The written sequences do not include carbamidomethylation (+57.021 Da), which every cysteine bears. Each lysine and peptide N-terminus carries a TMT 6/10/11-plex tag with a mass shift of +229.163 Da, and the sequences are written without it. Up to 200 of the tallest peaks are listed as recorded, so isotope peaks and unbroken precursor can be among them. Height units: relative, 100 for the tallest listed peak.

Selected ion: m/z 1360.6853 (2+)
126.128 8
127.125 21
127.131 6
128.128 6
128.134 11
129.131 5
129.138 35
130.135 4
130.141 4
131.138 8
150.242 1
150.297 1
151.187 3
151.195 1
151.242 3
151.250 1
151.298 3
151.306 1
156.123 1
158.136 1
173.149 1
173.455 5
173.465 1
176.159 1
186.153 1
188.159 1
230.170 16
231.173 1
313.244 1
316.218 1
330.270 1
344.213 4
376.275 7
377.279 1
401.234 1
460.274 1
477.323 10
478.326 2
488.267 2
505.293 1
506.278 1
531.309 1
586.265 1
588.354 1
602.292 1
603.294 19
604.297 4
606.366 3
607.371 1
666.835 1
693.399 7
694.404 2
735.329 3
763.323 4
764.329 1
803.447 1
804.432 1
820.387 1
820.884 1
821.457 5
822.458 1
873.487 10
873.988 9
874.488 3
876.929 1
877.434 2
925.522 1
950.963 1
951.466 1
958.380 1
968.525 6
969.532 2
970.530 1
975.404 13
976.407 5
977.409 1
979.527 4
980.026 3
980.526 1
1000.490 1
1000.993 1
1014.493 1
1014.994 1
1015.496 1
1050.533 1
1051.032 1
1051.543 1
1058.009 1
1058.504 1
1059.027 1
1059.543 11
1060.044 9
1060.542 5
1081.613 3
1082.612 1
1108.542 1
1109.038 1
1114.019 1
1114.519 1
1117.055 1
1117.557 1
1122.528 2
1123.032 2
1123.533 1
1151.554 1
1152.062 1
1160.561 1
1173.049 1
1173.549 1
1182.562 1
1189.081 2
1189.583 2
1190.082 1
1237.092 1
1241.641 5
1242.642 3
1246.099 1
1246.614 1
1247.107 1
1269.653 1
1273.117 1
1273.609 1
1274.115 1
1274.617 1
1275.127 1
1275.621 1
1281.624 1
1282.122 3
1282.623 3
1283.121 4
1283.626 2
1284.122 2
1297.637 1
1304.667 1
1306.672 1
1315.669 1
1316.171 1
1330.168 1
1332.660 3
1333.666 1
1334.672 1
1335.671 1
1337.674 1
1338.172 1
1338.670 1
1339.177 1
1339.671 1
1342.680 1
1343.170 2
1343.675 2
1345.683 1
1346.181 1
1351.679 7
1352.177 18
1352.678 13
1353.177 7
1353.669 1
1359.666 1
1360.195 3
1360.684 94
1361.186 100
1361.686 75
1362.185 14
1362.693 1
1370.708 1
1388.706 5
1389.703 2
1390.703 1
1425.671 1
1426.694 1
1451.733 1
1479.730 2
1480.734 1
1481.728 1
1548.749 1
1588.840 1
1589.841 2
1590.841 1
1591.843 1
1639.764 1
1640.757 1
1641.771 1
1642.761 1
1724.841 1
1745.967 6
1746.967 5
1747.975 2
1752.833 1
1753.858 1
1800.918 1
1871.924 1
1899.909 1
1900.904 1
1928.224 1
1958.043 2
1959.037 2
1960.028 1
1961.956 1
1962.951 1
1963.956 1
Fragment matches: [(1361.186, "precursor^2 13C"), (1360.684, "precursor^2"), (1361.686, "precursor^2 13C2"), (129.138, "reporter ion"), (127.125, "reporter ion"), (603.294, "b4"), (1352.177, "precursor-17^2"), (230.170, "whole tag"), (1362.185, "precursor^2 13C3"), (975.404, "b7"), (1352.678, "precursor-17^2 13C"), (128.134, "reporter ion"), (1059.543, "y13^2"), (873.487, "y10^2"), (477.323, "y2"), (873.988, "y10^2 13C"), (1060.044, "y13^2 13C"), (126.128, "reporter ion"), (131.138, "reporter ion"), (1351.679, "precursor-18^2"), (1353.177, "precursor-17^2 13C2"), (693.399, "y4"), (376.275, "y1"), (1745.967, "y10"), (968.525, "y6"), (128.128, "reporter ion"), (127.131, "reporter ion"), (1060.542, "y13^2 13C2"), (976.407, "b7 13C"), (129.131, "reporter ion"), (1746.967, "y10 13C"), (1241.641, "y8"), (1388.706, "y9"), (821.457, "y5"), (763.323, "b5"), (130.135, "reporter ion"), (604.297, "b4 13C"), (979.527, "y12^2"), (130.141, "reporter ion"), (344.213, "b1"), (1081.613, "y7"), (1332.660, "b8"), (980.026, "y12^2 13C"), (606.366, "y3"), (1242.642, "y8 13C"), (874.488, "y10^2 13C2"), (735.329, "a5"), (1389.703, "y9 13C"), (1189.583, "y16^2 13C"), (1479.730, "b9"), (1958.043, "y12"), (1123.032, "b15^2 13C"), (1189.081, "y16^2"), (969.532, "y6 13C"), (1122.528, "b15^2"), (488.267, "b3"), (478.326, "y2 13C"), (877.434, "b11^2 13C"), (1959.037, "y12 13C"), (1747.975, "y10 13C2"), (694.404, "y4 13C"), (876.929, "b11^2"), (980.526, "y12^2 13C2"), (1014.493, "b13^2"), (1014.994, "b13^2 13C"), (820.387, "b10^2"), (820.884, "b10^2 13C"), (1190.082, "y16^2 13C2"), (1051.032, "y13-17^2"), (1333.666, "b8 13C"), (1752.833, "b11"), (804.432, "y5-17"), (1480.734, "b9 13C"), (1082.612, "y7 13C"), (1353.669, "precursor-17^2 13C3"), (1899.909, "b12"), (1123.533, "b15^2 13C2"), (401.234, "b2"), (1173.549, "b16^2 13C"), (1900.904, "b12 13C"), (1173.049, "b16^2"), (977.409, "b7 13C2"), (822.458, "y5 13C"), (1451.733, "a9"), (1304.667, "a8"), (1109.038, "y14-17^2 13C"), (1058.504, "b14^2 13C"), (1015.496, "b13^2 13C2"), (1639.764, "b10"), (1960.028, "y12 13C2"), (1390.703, "y9 13C2"), (1058.009, "b14^2"), (803.447, "y5-18"), (1724.841, "a11"), (1108.542, "y14-17^2"), (607.371, "y3 13C"), (231.173, "whole tag 13C"), (316.218, "a1"), (1871.924, "a12"), (460.274, "a3"), (1481.728, "b9 13C2"), (377.279, "y1 13C"), (764.329, "b5 13C"), (1050.533, "y13-18^2"), (1641.771, "b10 13C2"), (1051.543, "y13-17^2 13C"), (970.530, "y6 13C2"), (586.265, "b4-17"), (1642.761, "b10 13C3"), (1117.557, "y14^2 13C"), (588.354, "y3-18"), (958.380, "b7-17"), (1334.672, "b8 13C2"), (666.835, "b8^2"), (1114.519, "b15-17^2 13C"), (1370.708, "y9-18"), (1114.019, "b15-17^2"), (1640.757, "b10 13C"), (1117.055, "y14^2"), (1335.671, "b8 13C3")]
Peptide matches: {"NGSDCPDKFCLFQSETK": "99%"}
Chemical formula: C109[13C]12H189N26[15N]3O37S2
Monoisotopic mass: 2719.3554 Da
Mass error: +0.2 ppm
Matched intensity: 88%
Backbone bonds with an ion: 15 of 16
Protein: Lactotransferrin (LTF, P02788)
Position in protein: 642-658
Organism: Homo sapiens
Precursor neutral mass: 2719.356 Da
Residues whose order the peaks leave open: P6-D7

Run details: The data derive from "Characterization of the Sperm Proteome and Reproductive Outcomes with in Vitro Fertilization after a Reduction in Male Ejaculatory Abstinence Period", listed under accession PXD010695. The sample is from Homo sapiens. Sample details: material: sperm from semen; clinical group: normal. Digestion of the proteins employed trypsin. The peptide ions were fragmented by HCD; the mass spectrometer was Orbitrap Fusion.